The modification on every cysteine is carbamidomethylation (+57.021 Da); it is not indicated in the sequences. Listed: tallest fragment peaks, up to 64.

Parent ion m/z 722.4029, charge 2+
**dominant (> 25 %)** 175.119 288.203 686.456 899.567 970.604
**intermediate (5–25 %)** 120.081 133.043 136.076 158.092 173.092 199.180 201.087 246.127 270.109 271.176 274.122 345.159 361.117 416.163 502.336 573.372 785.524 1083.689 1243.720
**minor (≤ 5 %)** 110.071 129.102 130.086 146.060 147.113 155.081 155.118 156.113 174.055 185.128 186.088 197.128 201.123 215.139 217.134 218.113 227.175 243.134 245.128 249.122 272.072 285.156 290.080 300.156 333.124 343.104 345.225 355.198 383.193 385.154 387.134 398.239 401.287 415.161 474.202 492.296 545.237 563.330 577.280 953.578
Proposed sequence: AECLANVLATLLR
Confidence: 99%
Elemental formula: C62H110N18O19S
Monoisotopic mass: 1442.7915 Da
Precursor error: -0.2 ppm
Bonds covered: 11 of 12
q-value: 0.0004
Order not shown by the fragments: A1-E2
Ion assignments:
133.043: imm. C(cam)
158.092: y1-NH3
173.092: a2
175.119: y1
185.128: int(LA)
186.088: int(AN)
197.128: int(TL-H2O)
199.180: int(LL-CO)
201.087: b2
215.139: int(TL)
227.175: int(LL)
246.127: int(CL-CO)
271.176: y2-NH3
272.072: int(EC-H2O)
274.122: int(CL)
285.156: int(ANV)
288.203: y2
290.080: int(EC)
333.124: a3
343.104: b3-H2O
345.159: int(CLA)
361.117: b3
398.239: int(LANV)
401.287: y3
474.202: b4
502.336: y4
545.237: b5
573.372: y5
686.456: y6
785.524: y7
899.567: y8
953.578: y9-NH3
970.604: y9
1083.689: y10
1243.720: y11

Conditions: Species listed for the study: Spodoptera frugiperda and Trichoplusia ni. The sample was digested using trypsin. Note that fragments of known charge are reported as if singly charged.